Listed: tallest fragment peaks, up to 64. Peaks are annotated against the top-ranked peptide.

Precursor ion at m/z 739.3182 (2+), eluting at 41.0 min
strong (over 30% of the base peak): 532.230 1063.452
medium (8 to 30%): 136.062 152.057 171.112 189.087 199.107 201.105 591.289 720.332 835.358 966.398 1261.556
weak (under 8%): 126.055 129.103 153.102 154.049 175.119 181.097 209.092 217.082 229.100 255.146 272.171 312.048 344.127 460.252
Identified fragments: internal-PT-CO at 171.11; y1 at 175.12; internal-PT-H2O at 181.10; a2 at 189.09; internal-PT at 199.11; internal-PM-CO at 201.11; b2 at 217.08; internal-PM at 229.10; y2-NH3 at 255.15; y2 at 272.17; internal-PMD at 344.13; y4 at 460.25; y9(2+) at 532.23; y5 at 591.29; y6 at 720.33; y7 at 835.36; y8 at 966.40; y9 at 1063.45; y11 at 1261.56
Peptide: SEPTPMDEMSTPR [99%]
Elemental formula: C59H96N16O24S2
Mass error: -0.4 ppm
Bond coverage: 9 of 12
Protein's organism: Homo sapiens
Observed mass: 1476.622 Da
Cleavage: one end was not made by the enzyme
Residues whose order the peaks leave open: S1-E2, P3-T4, S10-T11

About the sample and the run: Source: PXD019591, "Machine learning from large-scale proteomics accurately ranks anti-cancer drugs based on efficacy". Sample species: Homo sapiens. Conditions of this sample: material: cancer cell line. Peptides were produced with trypsin as the protease. Instrument | Q Exactive Plus.